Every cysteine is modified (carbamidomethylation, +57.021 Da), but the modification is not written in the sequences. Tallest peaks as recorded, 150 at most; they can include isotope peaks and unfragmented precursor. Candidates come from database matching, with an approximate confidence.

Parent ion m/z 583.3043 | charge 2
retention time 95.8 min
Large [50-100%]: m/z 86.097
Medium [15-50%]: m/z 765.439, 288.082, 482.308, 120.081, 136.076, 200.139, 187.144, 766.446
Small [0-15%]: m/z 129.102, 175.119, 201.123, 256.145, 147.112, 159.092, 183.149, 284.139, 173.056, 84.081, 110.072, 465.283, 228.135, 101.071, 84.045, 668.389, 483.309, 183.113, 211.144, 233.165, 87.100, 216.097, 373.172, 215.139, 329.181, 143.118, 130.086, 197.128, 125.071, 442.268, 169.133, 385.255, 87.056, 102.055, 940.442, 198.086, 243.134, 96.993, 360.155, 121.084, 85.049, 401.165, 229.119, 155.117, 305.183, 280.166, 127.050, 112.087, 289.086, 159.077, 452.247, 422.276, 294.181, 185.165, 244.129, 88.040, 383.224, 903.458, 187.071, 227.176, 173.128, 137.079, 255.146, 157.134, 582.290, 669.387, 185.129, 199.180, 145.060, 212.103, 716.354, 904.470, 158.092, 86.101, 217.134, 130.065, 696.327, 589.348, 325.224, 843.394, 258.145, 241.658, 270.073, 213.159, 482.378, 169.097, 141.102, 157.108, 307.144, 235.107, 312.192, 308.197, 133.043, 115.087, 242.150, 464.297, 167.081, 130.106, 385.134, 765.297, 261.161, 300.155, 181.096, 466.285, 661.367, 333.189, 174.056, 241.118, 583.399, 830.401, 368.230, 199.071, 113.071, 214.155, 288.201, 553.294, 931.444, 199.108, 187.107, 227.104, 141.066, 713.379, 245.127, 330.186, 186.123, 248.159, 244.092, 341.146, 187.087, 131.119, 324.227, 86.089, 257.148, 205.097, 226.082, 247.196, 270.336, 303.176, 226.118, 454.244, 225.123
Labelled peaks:
86.097 immonium L/I
87.100 immonium L/I iso1
88.040 a1+
112.087 immonium R-NH3
145.060 a2+
157.108 y1-H2O+
158.092 y1-NH3+
159.092 immonium W
173.056 b2+
175.119 y1+
183.149 internal-LP-CO
201.123 internal-DL-CO
211.144 internal-LP
229.119 internal-DL
256.145 internal-PW-CO
257.148 internal-PW-CO iso1
270.073 b3-H2O+
284.139 internal-PW
288.082 b3+
288.201 y2+
289.086 b3+ iso1
308.197 internal-PPL
368.230 y3-NH3+
373.172 a4+
383.224 y6++
385.255 y3+
401.165 b4+
464.297 y4-H2O+
465.283 y4-NH3+
466.285 y4-NH3+ iso1
482.308 y4+
483.309 y4+ iso1
668.389 y5+
669.387 y5+ iso1
765.439 y6+
766.446 y6+ iso1
Call: N[Deamidated]GDLPWPPLR
Confidence: near certain
Could also be: -
Modified residues: deamidation on N1
Molecular formula: C54H80N14O15
Monoisotopic mass: 1164.5928 Da
Intensity explained: 52%
Bond coverage: 8 of 9
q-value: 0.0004

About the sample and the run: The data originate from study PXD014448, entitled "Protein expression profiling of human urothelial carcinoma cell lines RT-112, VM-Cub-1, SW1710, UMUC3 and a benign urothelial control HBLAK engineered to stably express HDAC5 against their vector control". This one is from Homo sapiens. Sample conditions: strain: RT-112; material: cultured cells; genotype: empty vector control; health: urothelial carcinoma; medium: DMEM GlutaMAX with 10% fetal calf serum. The proteins had been digested by trypsin. How were the spectra acquired? On Q Exactive, using HCD.